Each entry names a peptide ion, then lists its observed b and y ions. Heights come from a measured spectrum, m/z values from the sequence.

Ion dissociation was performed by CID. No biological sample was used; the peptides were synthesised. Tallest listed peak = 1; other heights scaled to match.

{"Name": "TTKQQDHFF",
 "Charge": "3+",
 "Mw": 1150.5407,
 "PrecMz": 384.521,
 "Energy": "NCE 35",
 "msms": [[166.086,0.160,"y1"],[166.102,0.160,"b3++"],[203.103,0.120,"b2"],[230.132,0.016,"b4++"],[283.124,0.001,"y4++"],[294.161,0.020,"b5++"],[313.155,0.109,"y2"],[331.198,0.013,"b3"],[347.153,0.015,"y5++"],[411.182,0.066,"y6++"],[420.204,0.147,"b7++"],[450.214,0.029,"y3"],[459.256,0.017,"b4"],[475.230,1.000,"y7++"],[493.738,0.491,"b8++"],[525.754,0.649,"y8++"],[565.241,0.044,"y4"],[587.315,0.001,"b5"],[693.299,0.007,"y5"],[702.342,0.004,"b6"],[821.358,0.008,"y6"],[839.401,0.002,"b7"]]}

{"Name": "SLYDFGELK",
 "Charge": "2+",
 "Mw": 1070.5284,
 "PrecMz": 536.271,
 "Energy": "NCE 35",
 "msms": [[201.123,0.183,"b2"],[260.197,0.022,"y2"],[297.168,0.001,"y5++"],[364.187,0.046,"b3"],[389.239,0.010,"y3"],[436.213,0.078,"y7++"],[446.261,0.036,"y4"],[479.214,0.033,"b4"],[492.755,0.016,"y8++"],[593.329,0.056,"y5"],[626.282,0.018,"b5"],[683.304,0.008,"b6"],[708.356,0.156,"y6"],[812.346,0.033,"b7"],[871.420,1.000,"y7"],[925.430,0.018,"b8"],[984.504,0.002,"y8"]]}

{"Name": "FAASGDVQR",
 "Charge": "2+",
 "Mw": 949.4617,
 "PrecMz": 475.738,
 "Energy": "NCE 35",
 "msms": [[175.119,0.022,"y1"],[219.113,0.433,"b2"],[259.140,0.001,"y4++"],[290.150,0.150,"b3"],[303.178,0.036,"y2"],[331.167,0.018,"y6++"],[366.685,0.126,"y7++"],[377.182,0.095,"b4"],[402.204,0.066,"y8++"],[402.246,0.066,"y3"],[434.203,0.023,"b5"],[517.273,0.061,"y4"],[549.230,0.027,"b6"],[574.294,0.340,"y5"],[648.299,0.016,"b7"],[661.326,0.484,"y6"],[732.363,1.000,"y7"],[776.357,0.025,"b8"],[803.401,0.068,"y8"]]}